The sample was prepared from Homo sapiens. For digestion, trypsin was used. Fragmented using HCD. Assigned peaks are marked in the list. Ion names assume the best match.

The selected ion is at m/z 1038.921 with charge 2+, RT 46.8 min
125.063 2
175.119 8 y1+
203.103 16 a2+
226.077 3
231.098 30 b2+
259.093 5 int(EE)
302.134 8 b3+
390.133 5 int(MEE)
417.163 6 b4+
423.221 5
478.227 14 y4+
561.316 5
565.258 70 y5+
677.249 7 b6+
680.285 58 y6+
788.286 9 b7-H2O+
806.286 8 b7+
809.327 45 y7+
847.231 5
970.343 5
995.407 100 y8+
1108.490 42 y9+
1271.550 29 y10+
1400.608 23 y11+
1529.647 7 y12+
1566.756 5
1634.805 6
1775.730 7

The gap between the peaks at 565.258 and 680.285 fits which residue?
The residue matching the gap of 115.027 is asparagine (N) with deamidation, residue mass 115.027.

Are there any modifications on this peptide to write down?
Yes. Reportable: deamidation on N12.

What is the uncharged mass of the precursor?
Using (m/z − 1.00728) × 2, the mass is 2075.827 Da.

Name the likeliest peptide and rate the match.
- TEADMEEYIWEN(+0.98)SSSER, probability 0.99

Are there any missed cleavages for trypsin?
None.